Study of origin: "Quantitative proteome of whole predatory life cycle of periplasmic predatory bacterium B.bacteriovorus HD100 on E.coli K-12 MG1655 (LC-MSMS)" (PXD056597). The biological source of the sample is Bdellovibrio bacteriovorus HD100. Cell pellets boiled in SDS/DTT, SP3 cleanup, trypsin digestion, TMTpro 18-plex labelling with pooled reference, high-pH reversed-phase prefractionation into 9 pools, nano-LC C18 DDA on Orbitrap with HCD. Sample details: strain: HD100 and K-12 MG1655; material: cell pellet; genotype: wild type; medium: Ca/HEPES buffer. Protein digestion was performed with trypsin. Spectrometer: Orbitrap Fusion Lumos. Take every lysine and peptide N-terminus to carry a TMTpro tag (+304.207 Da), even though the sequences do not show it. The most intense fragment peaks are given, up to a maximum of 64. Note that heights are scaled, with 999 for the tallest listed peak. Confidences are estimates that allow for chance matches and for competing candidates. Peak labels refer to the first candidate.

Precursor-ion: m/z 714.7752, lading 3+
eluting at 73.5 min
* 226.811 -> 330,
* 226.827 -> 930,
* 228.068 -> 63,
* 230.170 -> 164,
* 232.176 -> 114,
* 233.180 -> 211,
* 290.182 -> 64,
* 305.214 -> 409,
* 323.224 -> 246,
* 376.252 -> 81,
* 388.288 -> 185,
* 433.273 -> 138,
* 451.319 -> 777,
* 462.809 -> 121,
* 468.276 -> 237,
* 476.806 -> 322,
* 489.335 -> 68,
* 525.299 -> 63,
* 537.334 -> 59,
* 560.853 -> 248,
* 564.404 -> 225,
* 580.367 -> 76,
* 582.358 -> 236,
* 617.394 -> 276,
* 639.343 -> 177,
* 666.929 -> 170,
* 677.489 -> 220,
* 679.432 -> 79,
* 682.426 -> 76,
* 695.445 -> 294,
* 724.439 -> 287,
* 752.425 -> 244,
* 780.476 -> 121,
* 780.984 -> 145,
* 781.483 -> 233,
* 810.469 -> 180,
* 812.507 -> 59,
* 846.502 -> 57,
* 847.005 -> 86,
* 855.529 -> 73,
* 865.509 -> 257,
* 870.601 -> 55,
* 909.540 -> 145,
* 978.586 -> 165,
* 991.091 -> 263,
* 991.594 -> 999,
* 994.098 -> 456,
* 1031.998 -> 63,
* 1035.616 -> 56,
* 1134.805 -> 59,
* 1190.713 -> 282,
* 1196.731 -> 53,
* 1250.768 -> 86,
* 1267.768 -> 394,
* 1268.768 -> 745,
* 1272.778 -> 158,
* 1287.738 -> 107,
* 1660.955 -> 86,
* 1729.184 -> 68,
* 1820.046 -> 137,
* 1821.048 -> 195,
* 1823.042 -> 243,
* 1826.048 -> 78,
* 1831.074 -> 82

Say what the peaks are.
451.319 is y1 +K; 582.358 is y2 +M; 695.445 is y3 +L; 810.469 is y4 +D; 909.540 is y5 +V; 1190.713 is y8 +PAL; 855.529 is y10++ +SK; 433.273 is b1 +Q; 476.806 is b3++ +SK; 560.853 is b5++ +PA; 617.394 is b6++ +L; 666.929 is b7++ +V; 724.439 is b8++ +D; 780.984 is b9++ +L; 846.502 is b10++ +M; 847.005 is y10-NH3++; 305.214 is intact tag; 781.483 is b9++ M+1

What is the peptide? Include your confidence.
* QSKPALVDLMK (confidence 99%)
Looks chimeric with: YGNILLK (2+), giving 525.299 is b2; 564.404 is y2; 639.343 is b3; 677.489 is y3; 752.425 is b4; 865.509 is b5